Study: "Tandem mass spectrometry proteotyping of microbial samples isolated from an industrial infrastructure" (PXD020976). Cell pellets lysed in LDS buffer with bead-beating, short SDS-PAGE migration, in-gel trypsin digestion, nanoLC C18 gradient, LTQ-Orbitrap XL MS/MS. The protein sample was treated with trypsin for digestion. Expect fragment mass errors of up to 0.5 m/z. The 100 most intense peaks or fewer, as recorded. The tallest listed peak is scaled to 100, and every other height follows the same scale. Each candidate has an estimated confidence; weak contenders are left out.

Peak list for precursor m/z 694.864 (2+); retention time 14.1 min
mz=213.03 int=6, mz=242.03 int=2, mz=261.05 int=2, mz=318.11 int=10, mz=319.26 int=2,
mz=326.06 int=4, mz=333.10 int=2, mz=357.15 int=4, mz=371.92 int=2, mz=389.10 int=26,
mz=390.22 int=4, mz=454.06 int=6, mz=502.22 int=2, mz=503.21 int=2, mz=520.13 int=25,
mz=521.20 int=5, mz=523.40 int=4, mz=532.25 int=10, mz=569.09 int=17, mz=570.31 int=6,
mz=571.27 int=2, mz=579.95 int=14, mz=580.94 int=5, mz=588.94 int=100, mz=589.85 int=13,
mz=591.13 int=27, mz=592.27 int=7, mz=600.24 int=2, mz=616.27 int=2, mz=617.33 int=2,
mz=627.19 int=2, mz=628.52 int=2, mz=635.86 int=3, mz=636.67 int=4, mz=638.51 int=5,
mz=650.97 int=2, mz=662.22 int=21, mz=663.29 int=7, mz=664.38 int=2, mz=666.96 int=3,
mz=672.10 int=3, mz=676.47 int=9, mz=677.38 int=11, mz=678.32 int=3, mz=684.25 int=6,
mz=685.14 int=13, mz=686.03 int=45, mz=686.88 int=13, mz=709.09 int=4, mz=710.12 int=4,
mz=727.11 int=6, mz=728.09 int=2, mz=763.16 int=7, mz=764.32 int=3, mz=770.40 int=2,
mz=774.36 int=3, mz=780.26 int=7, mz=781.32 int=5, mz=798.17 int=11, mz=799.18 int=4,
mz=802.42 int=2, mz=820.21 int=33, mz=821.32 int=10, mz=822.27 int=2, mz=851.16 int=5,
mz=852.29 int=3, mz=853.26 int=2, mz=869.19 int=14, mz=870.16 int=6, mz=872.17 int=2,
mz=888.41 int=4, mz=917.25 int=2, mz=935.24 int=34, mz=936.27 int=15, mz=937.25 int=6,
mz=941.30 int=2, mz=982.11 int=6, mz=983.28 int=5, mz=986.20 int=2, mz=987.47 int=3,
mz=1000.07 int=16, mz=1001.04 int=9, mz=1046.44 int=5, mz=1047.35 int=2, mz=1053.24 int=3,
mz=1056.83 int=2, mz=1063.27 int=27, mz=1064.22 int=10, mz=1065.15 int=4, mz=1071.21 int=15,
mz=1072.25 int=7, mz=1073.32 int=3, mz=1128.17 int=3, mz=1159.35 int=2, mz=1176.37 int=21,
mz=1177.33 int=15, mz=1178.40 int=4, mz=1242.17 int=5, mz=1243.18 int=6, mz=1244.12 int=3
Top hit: IVLQDGTAAMAGNK
Conf.: high, 99%
Calculated mass: 1387.7129 Da
Explained intensity: 67%
Cleavages seen: 11 of 13
Order not fixed by the main ion series: I1-V2, N13-K14
Labelled peaks: 261.05 -> y2 | 318.11 -> y3 | 389.10 -> y4 | 520.13 -> y5 | 591.13 -> y6 | 662.22 -> y7 | 763.16 -> y8 | 820.21 -> y9 | 935.24 -> y10 | 1063.27 -> y11 | 532.25 -> y11 2+ | 1176.37 -> y12 | 588.94 -> y12 2+ | 213.03 -> b2 | 326.06 -> b3 | 454.06 -> b4 | 569.09 -> b5 | 727.11 -> b7 | 798.17 -> b8 | 869.19 -> b9 | 1071.21 -> b11 | 917.25 -> y10-H2O | 780.26 -> b8-H2O | 686.03 -> precursor-H2O 2+ | 390.22 -> y4 isotope | 521.20 -> y5 isotope | 592.27 -> y6 isotope | 663.29 -> y7 isotope | 728.09 -> b7 isotope | 764.32 -> y8 isotope | 799.18 -> b8 isotope | 821.32 -> y9 isotope | 870.16 -> b9 isotope | 936.27 -> y10 isotope | 1064.22 -> y11 isotope | 1072.25 -> b11 isotope | 1177.33 -> y12 isotope